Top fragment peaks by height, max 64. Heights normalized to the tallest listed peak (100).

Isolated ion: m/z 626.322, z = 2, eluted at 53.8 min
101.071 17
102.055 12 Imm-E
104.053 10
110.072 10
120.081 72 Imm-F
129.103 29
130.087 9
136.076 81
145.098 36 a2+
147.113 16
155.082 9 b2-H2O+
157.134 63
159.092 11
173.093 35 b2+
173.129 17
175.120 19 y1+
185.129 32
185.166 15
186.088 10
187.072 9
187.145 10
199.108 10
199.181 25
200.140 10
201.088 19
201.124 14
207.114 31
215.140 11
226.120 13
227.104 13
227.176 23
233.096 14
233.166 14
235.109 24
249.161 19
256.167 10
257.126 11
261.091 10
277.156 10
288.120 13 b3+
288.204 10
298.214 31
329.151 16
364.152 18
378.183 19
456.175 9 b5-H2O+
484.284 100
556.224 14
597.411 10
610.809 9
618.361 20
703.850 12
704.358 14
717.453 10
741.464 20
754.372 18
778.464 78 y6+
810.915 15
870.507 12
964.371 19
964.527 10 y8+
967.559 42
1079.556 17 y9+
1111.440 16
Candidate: TADGEPIVFFR 90%
Modifications: none | Elemental formula: C58H86N14O17 | Calculated monoisotopic mass: 1250.6295 Da | Backbone bonds with an ion: 4 of 10 | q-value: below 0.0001 | Neutral mass: 1250.629 Da | Residues the ladder does not order: T1-A2, G4-E5, P6-F10

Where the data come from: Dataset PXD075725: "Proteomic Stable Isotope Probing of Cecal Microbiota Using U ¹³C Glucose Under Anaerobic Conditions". Sample details: organism: mouse cecal microbiota; treatment: 100% U-13C glucose labelling; medium: deoxygenated M9 medium with 0.3 g/L sodium thioglycolate; setting: anaerobic incubation. Digestion enzyme: trypsin. Instrument: Orbitrap Fusion Lumos (fragmentation by HCD).